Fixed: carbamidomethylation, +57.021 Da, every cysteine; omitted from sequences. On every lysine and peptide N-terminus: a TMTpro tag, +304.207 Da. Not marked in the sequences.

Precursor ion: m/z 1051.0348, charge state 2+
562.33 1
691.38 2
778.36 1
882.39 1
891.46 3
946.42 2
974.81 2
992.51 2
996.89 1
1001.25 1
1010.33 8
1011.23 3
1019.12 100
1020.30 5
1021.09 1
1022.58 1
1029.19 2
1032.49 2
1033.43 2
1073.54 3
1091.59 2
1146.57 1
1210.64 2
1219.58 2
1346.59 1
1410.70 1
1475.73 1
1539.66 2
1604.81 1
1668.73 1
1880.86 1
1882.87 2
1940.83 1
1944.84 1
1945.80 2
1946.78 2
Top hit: QEESITVQTM(+15.99)MNTLR
Est. probability: 45%
Not ruled out: QEESITVQTMM(+15.99)NTLR (45%)
The doubt is over which residue is modified.
Protein: Secernin-1 (SCRN1, Q12765) | Position in protein: 245-259 | Protein's organism: Homo sapiens | Observed mass: 2100.055 Da
Matched peaks, taking the likeliest candidate:
562.33  b(2)
691.38  b(3)
778.36  b(4)
891.46  b(5)
1010.33  y(8)
1011.23  y(8) isotope
1073.54  b(7)-H2O
1210.64  y(10)

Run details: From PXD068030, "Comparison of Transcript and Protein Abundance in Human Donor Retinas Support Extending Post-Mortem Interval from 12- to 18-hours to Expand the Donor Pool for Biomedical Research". Sample source (organism): Homo sapiens. The sample: material: retina (macular punch inferior to fovea); mixed in multiplex: post-mortem interval 12 h and 18 h, 7 donors; fraction: high pH fraction 20% acetonitrile. The proteins had been digested by trypsin. Fragmentation was carried out by CID, with Orbitrap Eclipse as the instrument. Expect fragment mass errors of up to 0.5 m/z.